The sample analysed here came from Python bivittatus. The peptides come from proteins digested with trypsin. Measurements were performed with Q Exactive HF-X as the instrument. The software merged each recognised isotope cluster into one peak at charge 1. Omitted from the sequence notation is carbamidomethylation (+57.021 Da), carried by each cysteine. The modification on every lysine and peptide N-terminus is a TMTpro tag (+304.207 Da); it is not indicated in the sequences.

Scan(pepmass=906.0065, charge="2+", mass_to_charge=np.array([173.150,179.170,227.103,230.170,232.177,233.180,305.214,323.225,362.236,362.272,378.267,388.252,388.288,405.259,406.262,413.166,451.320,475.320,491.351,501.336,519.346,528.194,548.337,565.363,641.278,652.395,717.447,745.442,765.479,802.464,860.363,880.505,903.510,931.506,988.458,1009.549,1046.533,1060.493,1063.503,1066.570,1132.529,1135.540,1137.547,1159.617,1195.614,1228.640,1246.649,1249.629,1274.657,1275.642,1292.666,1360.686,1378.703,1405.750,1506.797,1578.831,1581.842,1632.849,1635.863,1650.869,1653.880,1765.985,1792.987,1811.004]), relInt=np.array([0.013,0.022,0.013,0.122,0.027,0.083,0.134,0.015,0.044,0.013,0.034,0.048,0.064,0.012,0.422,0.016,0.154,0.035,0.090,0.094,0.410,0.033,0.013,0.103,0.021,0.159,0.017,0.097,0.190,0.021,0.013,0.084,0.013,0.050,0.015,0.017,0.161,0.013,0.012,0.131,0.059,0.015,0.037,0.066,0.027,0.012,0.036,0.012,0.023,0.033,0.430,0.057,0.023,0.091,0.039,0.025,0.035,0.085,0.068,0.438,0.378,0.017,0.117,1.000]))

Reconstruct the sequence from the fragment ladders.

For the precursor at m/z 906.0065 in charge state 2+, the neutral mass is 1809.998 Da.

From a start of water plus a proton (19.018), the y ions read from the C-terminal end:
y1 451.320: +432.302 = K(+304.21)
y2 565.363: +114.043 = N
y3 652.395: +87.032 = S
y4 765.479: +113.084 = L/I
y5 880.505: +115.026 = D
y6 1009.549: +129.044 = E
y7 1066.570: +57.021 = G
y8 1195.614: +129.044 = E
y9 1292.666: +97.052 = P
y10 1405.750: +113.084 = L/I
Gap between the last y ion and the whole peptide (MH+): 405.26 = T with the terminal +304.21

b ladder, starting at 1.007 for a proton, read from the N-terminus:
b1 406.262: +405.255 = T with the terminal +304.21
b2 519.346: +113.084 = L/I
b4 745.442: +226.096 = a gap that could be E + P
b5 802.464: +57.022 = G
b6 931.506: +129.042 = E
b7 1046.533: +115.027 = D
b8 1159.617: +113.084 = L/I
b9 1246.649: +87.032 = S
b10 1360.686: +114.037 = N
Last b -> MH+ - H2O (whole peptide): 432.31 = K(+304.21)

Result: TLPEGEDLSNK, 1809.997 Da (calculated). The ladders do not distinguish L from I.

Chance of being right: 99%
Peak labels: 451.320 is y1 | 565.363 is y2 | 652.395 is y3 | 765.479 is y4 | 880.505 is y5 | 1009.549 is y6 | 1066.570 is y7 | 1195.614 is y8 | 1292.666 is y9 | 1405.750 is y10 | 406.262 is b1 | 519.346 is b2 | 745.442 is b4 | 802.464 is b5 | 931.506 is b6 | 1046.533 is b7 | 1159.617 is b8 | 1246.649 is b9 | 1360.686 is b10 | 548.337 is y2-NH3 | 1274.657 is y9-H2O | 1275.642 is y9-NH3 | 501.336 is b2-H2O | 1228.640 is b9-H2O | 378.267 is a1 | 491.351 is a2 | 717.447 is a4 | 903.510 is a6 | 1811.004 is precursor | 227.103 is int(PE) | 413.166 is int(PEGE) | 528.194 is int(PEGED) | 641.278 is int(PEGEDL) | 305.214 is whole tag